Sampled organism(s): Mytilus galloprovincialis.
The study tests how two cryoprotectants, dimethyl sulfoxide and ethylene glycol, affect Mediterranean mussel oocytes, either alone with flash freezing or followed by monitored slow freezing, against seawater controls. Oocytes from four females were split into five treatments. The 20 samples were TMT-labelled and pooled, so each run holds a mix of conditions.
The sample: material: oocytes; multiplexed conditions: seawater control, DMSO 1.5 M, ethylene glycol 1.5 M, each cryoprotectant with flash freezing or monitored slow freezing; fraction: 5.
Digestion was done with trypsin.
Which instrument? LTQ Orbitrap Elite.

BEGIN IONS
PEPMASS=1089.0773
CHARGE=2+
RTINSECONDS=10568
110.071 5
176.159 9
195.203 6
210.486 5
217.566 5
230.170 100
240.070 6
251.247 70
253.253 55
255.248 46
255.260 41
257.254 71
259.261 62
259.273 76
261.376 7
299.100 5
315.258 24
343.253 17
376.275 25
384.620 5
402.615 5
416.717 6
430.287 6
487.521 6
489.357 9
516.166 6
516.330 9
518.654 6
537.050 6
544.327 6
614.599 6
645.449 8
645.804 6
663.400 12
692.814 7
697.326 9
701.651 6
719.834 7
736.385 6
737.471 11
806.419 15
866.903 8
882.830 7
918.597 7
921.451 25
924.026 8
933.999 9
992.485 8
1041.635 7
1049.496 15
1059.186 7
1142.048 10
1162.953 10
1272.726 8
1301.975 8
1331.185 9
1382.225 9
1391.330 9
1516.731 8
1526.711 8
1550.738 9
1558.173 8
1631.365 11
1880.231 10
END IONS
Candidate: (+229.16)-ISNFDDAGLYDTFLK(+229.16) (0.99)
Modified residues: a TMT 6/10/11-plex tag on the N-terminus and a TMT 6/10/11-plex tag on K15; Chemical formula: C95[13C]8H155N19[15N]2O30; Calculated monoisotopic mass: 2176.1458 Da; Error: -2.6 ppm; Intensity explained: 26%; Order not fixed by the main ion series: F4-D5, L9-D11, T12-F13
Ions assigned: intact tag at 230.170; a1 at 315.258; b1 at 343.253; y1 at 376.275; b2 at 430.287; y2 at 489.357; a3 at 516.330; b3 at 544.327; y4 at 737.471; b5 at 806.419; b6 at 921.451; b7 at 992.485; b8 at 1049.496